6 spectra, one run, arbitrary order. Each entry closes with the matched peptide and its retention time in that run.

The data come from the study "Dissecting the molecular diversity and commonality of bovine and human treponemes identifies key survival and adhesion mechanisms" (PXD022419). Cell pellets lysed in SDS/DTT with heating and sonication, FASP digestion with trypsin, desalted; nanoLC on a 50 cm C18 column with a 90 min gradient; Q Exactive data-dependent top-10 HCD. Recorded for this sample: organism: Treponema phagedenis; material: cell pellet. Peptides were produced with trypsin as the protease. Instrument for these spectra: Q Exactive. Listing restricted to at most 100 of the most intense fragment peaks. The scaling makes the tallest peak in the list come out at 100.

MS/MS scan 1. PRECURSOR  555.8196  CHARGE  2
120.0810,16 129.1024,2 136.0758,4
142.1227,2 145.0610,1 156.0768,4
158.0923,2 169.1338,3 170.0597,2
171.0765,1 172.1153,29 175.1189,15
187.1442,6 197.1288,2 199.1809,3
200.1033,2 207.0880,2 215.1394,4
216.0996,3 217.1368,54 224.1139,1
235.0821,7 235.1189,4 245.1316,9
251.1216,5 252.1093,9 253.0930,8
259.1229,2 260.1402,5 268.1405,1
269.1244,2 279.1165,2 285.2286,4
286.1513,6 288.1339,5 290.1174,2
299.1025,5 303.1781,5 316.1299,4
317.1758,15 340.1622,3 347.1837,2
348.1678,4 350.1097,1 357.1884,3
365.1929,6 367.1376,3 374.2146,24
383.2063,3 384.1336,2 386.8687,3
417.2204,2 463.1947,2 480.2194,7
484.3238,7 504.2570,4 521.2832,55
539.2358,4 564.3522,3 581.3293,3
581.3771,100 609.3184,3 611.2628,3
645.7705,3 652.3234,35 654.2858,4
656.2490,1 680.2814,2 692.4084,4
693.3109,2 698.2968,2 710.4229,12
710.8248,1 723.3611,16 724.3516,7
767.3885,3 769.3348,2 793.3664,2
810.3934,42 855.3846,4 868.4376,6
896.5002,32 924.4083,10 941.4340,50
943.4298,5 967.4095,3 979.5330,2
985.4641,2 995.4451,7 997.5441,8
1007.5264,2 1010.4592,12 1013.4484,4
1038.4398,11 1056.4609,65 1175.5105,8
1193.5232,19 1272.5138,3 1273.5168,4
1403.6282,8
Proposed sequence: ITWEPPVLR
Match probability: 0.99
Fragment assignments: y1-NH3+ (158.0923), y1+ (175.1189), a2+ (187.1442), b2-H2O+ (197.1288), b2+ (215.1394), b3-H2O+ (383.2063), y4+ (484.3238), y5-NH3+ (564.3522), y5+ (581.3771), y6-H2O+ (692.4084), y6+ (710.4229), y7+ (896.5002), y8-H2O+ (979.5330), y8+ (997.5441)
tR = 57.0 min

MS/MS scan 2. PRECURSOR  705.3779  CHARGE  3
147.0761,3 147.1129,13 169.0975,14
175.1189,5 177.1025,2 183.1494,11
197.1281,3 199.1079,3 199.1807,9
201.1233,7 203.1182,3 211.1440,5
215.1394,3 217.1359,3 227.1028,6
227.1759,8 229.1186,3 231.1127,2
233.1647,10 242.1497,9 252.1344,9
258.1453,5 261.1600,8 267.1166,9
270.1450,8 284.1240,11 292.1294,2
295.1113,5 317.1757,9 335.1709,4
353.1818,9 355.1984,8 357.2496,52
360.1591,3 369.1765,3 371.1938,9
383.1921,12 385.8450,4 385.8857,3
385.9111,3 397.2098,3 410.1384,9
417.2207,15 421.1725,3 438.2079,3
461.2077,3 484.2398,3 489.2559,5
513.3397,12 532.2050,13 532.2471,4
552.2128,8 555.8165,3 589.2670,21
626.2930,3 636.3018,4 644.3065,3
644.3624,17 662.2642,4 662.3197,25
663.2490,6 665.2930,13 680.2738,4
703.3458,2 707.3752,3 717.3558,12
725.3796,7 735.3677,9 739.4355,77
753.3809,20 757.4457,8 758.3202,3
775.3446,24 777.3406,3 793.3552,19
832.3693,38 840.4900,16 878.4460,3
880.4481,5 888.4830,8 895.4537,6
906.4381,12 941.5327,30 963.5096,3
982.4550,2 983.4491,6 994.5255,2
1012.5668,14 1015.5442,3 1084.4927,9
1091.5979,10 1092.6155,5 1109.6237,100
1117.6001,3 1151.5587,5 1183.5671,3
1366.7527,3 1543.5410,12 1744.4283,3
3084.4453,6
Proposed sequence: LQGFTDMIVPATTPEGVPIK
Match probability: 0.99
Fragment assignments: y1+ (147.1129), internal PA (169.0975), internal PI-CO (183.1494), internal VP (197.1281), internal TP (199.1079), internal PI (211.1440), internal PE (227.1028), b2+ (242.1497), internal PAT-H2O (252.1344), internal PAT (270.1450), internal PEG (284.1240), y3+ (357.2496), internal DMI (360.1591), internal PATT (371.1938), internal PEGV (383.1921), internal GFTD (421.1725), internal TDMI (461.2077), y5+ (513.3397), b6-H2O+ (644.3065), b6+ (662.3197), y7+ (739.4355), b7-H2O+ (775.3446), b7+ (793.3552), y8+ (840.4900), a8+ (878.4460), b8+ (906.4381), y9+ (941.5327), y10+ (1012.5668), y11+ (1109.6237)
tR = 66.3 min

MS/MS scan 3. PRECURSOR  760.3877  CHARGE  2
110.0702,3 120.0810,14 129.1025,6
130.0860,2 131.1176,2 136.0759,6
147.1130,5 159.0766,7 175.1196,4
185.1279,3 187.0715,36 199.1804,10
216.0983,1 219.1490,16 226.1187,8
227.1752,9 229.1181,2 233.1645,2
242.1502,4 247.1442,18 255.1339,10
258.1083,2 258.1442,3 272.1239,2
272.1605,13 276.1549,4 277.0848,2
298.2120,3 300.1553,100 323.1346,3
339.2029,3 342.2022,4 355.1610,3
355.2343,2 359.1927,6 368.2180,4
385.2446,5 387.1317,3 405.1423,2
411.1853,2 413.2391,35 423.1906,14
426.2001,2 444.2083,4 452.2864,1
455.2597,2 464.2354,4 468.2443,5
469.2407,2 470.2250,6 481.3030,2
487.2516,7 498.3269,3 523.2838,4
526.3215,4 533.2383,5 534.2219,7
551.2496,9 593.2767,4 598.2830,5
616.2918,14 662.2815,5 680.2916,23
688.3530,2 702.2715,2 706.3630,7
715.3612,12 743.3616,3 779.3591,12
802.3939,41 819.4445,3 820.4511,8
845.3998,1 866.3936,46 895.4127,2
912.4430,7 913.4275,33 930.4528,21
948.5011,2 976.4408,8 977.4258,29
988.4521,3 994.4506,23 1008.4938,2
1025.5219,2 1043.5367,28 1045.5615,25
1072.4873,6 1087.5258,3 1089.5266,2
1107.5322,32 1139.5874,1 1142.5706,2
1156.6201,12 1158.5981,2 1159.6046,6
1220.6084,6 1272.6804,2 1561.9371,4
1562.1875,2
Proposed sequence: DALLLQSVEQM(+15.99)EK
Match probability: 0.99
Fragment assignments: y1-H2O+ (129.1025), y1-NH3+ (130.0860), y1+ (147.1130), a2+ (159.0766), internal AL (185.1279), b2+ (187.0715), internal LL-CO (199.1804), internal QS (216.0983), internal LL (227.1752), internal VE (229.1181), internal LQ (242.1502), internal EQ (258.1083), y2-H2O+ (258.1442), a3+ (272.1605), y2+ (276.1549), internal M(+15.99)E (277.0848), internal ALL (298.2120), b3+ (300.1553), internal LLQ (355.2343), y3-CH4SO+ (359.1927), a4+ (385.2446), internal EQM(+15.99)-H2O (387.1317), internal EQM(+15.99) (405.1423), b4+ (413.2391), y3+ (423.1906), internal QSVE (444.2083), y4-CH4SO+ (487.2516), a5+ (498.3269), b5+ (526.3215), y4-H2O+ (533.2383), y4-NH3+ (534.2219), y4+ (551.2496), y5-CH4SO+ (616.2918), y5-H2O+ (662.2815), y5+ (680.2916), y6-CH4SO+ (715.3612), y6+ (779.3591), y7-CH4SO+ (802.3939), y7+ (866.3936), y8-CH4SO+ (930.4528), y8-H2O+ (976.4408), y8-NH3+ (977.4258), y8+ (994.4506), y9-CH4SO+ (1043.5367), y9-H2O+ (1089.5266), y9+ (1107.5322), y10-CH4SO+ (1156.6201), y10+ (1220.6084)
Probable second peptide in the scan: VFINPQIIETSEK, charge 2, m/z 759.41; its peaks: b2+ (247.1442), y4+ (464.2354), y5+ (593.2767), y6+ (706.3630), y7+ (819.4445), y10+ (1158.5981)
tR = 54.4 min

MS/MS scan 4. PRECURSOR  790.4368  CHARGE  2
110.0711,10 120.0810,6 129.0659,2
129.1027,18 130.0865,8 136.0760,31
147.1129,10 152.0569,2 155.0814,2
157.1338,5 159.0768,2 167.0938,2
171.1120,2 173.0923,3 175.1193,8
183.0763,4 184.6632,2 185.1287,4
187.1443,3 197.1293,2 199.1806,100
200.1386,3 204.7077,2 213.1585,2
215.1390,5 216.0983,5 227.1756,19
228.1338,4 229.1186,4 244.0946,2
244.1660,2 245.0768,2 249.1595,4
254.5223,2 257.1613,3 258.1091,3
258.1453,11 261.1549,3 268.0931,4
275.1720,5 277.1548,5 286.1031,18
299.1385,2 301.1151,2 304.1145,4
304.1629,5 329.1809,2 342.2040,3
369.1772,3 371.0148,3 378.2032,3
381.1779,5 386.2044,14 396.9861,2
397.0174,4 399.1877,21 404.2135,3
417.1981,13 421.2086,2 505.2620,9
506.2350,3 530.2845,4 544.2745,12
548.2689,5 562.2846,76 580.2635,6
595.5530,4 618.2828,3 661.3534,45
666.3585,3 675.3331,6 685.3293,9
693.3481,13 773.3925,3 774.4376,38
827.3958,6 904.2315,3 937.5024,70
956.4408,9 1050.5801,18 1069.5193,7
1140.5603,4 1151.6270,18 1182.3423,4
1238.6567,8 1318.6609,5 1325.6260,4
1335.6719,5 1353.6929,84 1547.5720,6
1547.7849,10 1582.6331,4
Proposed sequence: IIDSTIYLVGTEQK
Match probability: 0.99
Fragment assignments: y1-H2O+ (129.1027), y1-NH3+ (130.0865), immonium Y (136.0760), y1+ (147.1129), internal GT (159.0768), internal TI-CO (187.1443), internal TI-H2O (197.1293), a2+ (199.1806), internal LV (213.1585), internal TI (215.1390), b2+ (227.1756), internal ID (229.1186), internal IY-CO (249.1595), y2-H2O+ (257.1613), internal EQ (258.1091), y2-NH3+ (258.1453), y2+ (275.1720), internal IY (277.1548), internal DST-H2O (286.1031), internal DST (304.1145), b3+ (342.2040), internal TIY (378.2032), y3-H2O+ (386.2044), y3+ (404.2135), internal IDST (417.1981), y4+ (505.2620), b5+ (530.2845), y5-H2O+ (544.2745), y5+ (562.2846), y6+ (661.3534), y7+ (774.4376), y8+ (937.5024), y9+ (1050.5801), y10+ (1151.6270), y11+ (1238.6567), y12-H2O+ (1335.6719), y12+ (1353.6929)
tR = 55.6 min

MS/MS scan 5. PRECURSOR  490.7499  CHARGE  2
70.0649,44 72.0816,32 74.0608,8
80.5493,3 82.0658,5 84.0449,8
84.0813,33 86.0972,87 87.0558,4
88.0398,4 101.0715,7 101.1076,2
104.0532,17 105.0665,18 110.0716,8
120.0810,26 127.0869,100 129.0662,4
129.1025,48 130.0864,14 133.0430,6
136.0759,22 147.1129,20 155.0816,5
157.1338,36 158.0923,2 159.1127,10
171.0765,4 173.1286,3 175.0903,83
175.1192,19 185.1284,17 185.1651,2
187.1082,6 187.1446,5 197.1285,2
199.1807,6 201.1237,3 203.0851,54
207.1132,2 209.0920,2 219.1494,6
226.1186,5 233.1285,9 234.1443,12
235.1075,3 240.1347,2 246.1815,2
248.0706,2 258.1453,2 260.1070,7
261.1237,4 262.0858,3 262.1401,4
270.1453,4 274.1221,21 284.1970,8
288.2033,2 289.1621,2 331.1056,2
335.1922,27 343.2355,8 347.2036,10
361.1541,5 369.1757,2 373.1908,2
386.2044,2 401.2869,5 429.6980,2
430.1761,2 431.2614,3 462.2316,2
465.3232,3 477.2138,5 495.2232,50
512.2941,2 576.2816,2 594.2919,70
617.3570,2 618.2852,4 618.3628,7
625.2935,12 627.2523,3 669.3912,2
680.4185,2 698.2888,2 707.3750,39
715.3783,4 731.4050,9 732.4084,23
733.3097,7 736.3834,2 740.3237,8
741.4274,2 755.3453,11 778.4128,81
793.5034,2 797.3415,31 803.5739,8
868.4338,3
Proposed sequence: AMAIVC(+57.02)TSK
Match probability: 0.99
Fragment assignments: immonium V (72.0816), immonium T (74.0608), immonium K-NH3 (84.0813), immonium L/I (86.0972), immonium K (101.1076), immonium M (104.0532), y1-H2O+ (129.1025), y1-NH3+ (130.0864), immonium C(cam) (133.0430), y1+ (147.1129), internal AI-CO (157.1338), a2+ (175.0903), internal AI (185.1284), b2+ (203.0851), y2+ (234.1443), internal VC(+57.02) (260.1070), internal C(+57.02)T (262.0858), b3+ (274.1221), internal AIV (284.1970), y3+ (335.1922), internal VC(+57.02)T (361.1541), internal IVC(+57.02) (373.1908), y4-H2O+ (477.2138), y4+ (495.2232), y5-H2O+ (576.2816), y5+ (594.2919), y6+ (707.3750), y7+ (778.4128)
tR = 29.4 min

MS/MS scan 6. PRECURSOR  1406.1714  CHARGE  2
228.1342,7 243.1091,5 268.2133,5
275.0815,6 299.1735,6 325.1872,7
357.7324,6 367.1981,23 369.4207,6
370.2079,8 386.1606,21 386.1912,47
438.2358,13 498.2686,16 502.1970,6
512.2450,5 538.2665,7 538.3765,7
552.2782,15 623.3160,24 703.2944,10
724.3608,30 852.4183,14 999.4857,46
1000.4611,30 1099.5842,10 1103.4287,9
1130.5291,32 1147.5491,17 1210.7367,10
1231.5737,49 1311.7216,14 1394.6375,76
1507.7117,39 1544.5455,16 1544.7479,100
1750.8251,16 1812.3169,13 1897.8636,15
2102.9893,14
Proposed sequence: AALNQSSIEFNELYTMFQTANAGYK
Match probability: 0.99
Fragment assignments: internal LN (228.1342), internal NQ (243.1091), internal ALN (299.1735), y3+ (367.1981), b4+ (370.2079), y4+ (438.2358), b5+ (498.2686), y5+ (552.2782), y6+ (623.3160), y7+ (724.3608), y8+ (852.4183), y9+ (999.4857), y10+ (1130.5291), y11+ (1231.5737), y12+ (1394.6375), y13+ (1507.7117), y15+ (1750.8251), y16+ (1897.8636)
tR = 81.1 min